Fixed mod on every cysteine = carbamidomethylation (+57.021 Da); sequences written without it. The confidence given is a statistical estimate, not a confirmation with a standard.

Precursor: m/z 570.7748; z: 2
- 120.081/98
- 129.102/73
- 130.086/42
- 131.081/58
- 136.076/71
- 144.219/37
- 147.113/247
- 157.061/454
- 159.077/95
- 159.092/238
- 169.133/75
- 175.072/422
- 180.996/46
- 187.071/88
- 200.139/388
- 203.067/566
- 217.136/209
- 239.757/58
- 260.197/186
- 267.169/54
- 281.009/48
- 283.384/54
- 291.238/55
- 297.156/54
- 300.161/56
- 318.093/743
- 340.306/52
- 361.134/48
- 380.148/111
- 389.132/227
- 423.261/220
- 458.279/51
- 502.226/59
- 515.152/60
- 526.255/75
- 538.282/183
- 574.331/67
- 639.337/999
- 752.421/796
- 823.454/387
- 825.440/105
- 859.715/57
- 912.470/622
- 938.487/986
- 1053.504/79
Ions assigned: y1 +K 147.113, y2 +L 260.197, y3 +Y 423.261, y4 +D 538.282, y5 +T 639.337, y6 +L 752.421, y7 +A 823.454, y8 +D 938.487, y9 +D 1053.504, b2 +SD 203.067, b3 +D 318.093, b4 +A 389.132, y1-H2O 129.102, y1-NH3 130.086, a2 175.072, a4 361.134, internal DA-CO 159.077, internal DA 187.071, internal TDY 380.148, Imm-Y 136.076
Best match: SDDALTDYLK (prob. 0.99)
Theoretical neutral mass: 1139.5346 Da
Share of listed intensity explained: 68%
Cleavages seen: 9 of 9
Protein match: Chromodomain-helicase-DNA-binding protein 7 (LOC113501251, A0A7E5WBN9)
Organism: Trichoplusia ni
Observed mass: 1139.535 Da
Residues whose order the peaks leave open: none

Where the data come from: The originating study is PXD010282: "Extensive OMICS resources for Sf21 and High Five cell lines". Species listed for the study: Spodoptera frugiperda and Trichoplusia ni. Experimental condition: strain: High Five; material: cells; extract: tryptic peptides, high pH reversed-phase prefractionated; method: MaxQuant Andromeda peak list, HCD FTMS. Digested with trypsin. Multiply charged fragments may be listed at their singly charged m/z, since the data were charge-deconvoluted.